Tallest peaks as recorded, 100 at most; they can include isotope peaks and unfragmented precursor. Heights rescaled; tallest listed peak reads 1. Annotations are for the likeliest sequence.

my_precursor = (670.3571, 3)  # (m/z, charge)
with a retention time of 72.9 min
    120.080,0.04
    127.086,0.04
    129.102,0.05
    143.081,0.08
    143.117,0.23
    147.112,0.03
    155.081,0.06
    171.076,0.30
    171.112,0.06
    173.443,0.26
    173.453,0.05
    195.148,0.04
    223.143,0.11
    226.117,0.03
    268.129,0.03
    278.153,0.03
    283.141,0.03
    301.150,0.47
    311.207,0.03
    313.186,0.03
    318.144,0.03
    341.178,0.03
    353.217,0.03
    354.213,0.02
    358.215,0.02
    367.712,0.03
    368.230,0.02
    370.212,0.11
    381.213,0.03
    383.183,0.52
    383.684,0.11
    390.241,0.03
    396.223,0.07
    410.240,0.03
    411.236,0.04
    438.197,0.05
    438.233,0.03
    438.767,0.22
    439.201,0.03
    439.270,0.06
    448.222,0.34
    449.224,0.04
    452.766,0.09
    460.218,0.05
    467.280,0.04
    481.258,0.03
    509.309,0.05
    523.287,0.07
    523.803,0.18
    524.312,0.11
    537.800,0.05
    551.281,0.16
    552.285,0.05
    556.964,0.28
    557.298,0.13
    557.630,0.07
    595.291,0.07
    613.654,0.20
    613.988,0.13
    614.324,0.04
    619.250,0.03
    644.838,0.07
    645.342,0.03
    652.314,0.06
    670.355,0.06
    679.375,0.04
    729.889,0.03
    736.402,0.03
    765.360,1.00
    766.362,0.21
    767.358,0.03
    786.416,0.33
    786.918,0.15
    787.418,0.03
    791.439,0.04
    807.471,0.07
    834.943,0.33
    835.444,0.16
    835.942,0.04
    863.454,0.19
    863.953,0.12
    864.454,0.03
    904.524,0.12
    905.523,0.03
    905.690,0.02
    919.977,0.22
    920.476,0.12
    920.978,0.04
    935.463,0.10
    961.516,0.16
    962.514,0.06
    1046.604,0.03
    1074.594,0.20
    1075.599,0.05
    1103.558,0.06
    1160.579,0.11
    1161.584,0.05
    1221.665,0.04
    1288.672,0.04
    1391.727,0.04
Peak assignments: 147.112 y1 +K | 278.153 y2 +M | 448.222 y4 +P(+15.99)G | 595.291 y5 +F | 652.314 y6 +G | 765.360 y7 +P(+15.99) | 383.183 y7^2+ | 935.463 y9 +GI | 1103.558 y11 +PA | 1160.579 y12 +G | 1288.672 y13 +K | 644.838 y13^2+ | 729.889 y15^2+ +GI | 786.416 y16^2+ +P(+15.99) | 834.943 y17^2+ +P | 863.454 y18^2+ +G | 919.977 y19^2+ +P(+15.99) | 613.654 y19^3+ | 171.112 b2 +GL | 341.178 b4 +P(+15.99)G | 438.233 b5 +P | 551.281 b6 +P(+15.99) | 1074.594 b12 | 537.800 b12^2+ | 679.375 b15^2+ +GIP(+15.99) | 129.102 y1-H2O | 318.144 y3-NH3 | 143.117 a2 | 313.186 a4 | 410.240 a5 | 523.287 a6 | 1046.604 a12 | 670.355 precursor^3+ | 127.086 internal GP-CO | 143.081 internal P(+15.99)G-CO | 155.081 internal GP | 171.076 internal P(+15.99)G | 226.117 internal GPA | 268.129 internal P(+15.99)GP | 283.141 internal GPAG | 354.213 internal KGPA | 381.213 internal LP(+15.99)GP | 438.197 internal P(+15.99)GPP(+15.99)G | 509.309 internal PP(+15.99)GIK | 619.250 internal P(+15.99)GFP(+15.99)GM | 120.080 imm. F | 383.684 y7^2+ iso1 | 439.201 internal P(+15.99)GPP(+15.99)G iso1 | 449.224 y4 iso1 | 552.285 b6 iso1 | 613.988 y19^3+ iso1 | 614.324 y19^3+ iso2 | 645.342 y13^2+ iso1 | 766.362 y7 iso1 | 767.358 y7 iso2 | 786.918 y16^2+ iso1 | 787.418 y16^2+ iso2 | 835.444 y17^2+ iso1 | 835.942 y17^2+ iso2 | 863.953 y18^2+ iso1 | 864.454 y18^2+ iso2 | 920.476 y19^2+ iso1 | 920.978 y19^2+ iso2 | 1075.599 b12 iso1 | 1161.584 y12 iso1
Peptide: GLP(+15.99)GPP(+15.99)GIKGPAGIP(+15.99)GFP(+15.99)GMK (prob. 0.75) / something unlisted (prob. 0.25)

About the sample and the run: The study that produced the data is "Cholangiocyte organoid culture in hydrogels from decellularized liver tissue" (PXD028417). Sampled organism(s): Homo sapiens. Recorded for this sample: run type: medium control; material: liver extracellular matrix hydrogel without cells; medium: human liver extracellular matrix hydrogel. Protease for the digest: trypsin. The peptide ions were fragmented by HCD; the mass spectrometer was Orbitrap Fusion.